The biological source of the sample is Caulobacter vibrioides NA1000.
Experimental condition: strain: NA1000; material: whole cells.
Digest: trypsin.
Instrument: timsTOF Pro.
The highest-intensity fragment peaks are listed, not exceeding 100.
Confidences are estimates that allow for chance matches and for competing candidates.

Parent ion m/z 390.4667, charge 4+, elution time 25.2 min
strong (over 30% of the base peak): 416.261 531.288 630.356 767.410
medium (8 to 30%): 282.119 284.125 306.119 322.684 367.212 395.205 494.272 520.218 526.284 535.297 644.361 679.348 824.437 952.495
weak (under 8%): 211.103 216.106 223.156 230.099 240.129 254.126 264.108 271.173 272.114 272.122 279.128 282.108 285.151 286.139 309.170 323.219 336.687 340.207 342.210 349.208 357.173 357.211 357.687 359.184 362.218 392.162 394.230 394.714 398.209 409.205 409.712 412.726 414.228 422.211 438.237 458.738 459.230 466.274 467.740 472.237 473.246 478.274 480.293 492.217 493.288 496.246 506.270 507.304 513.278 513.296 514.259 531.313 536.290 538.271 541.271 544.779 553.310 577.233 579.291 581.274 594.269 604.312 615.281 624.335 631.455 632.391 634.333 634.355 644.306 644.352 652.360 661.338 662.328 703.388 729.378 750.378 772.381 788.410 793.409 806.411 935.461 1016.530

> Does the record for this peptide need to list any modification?
No.

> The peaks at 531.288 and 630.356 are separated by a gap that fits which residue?
That is a gap of 99.068, so it matches valine (V) (residue mass 99.068).

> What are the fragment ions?
* 416.261 = y(4)
* 531.288 = y(5)
* 630.356 = y(6)
* 767.410 = y(7)
* 824.437 = y(8)
* 412.726 = y(8)^2
* 952.495 = y(9)
* 526.284 = y(10)^2
* 395.205 = b(4)
* 342.210 = y(3)-17
* 513.278 = y(5)-18
* 514.259 = y(5)-17
* 935.461 = y(9)-17
* 506.270 = b(10)-17^2
* 264.108 = int(SGH-18)
* 272.122 = int(VDG)
* 282.119 = int(SGH)
* 286.139 = int(DGL)
* 422.211 = int(VQGH)
* 478.274 = int(HLVQ)

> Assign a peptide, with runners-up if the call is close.
LSGHLVQGHVDGLAR
Match confidence: 99%

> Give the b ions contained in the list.
b4.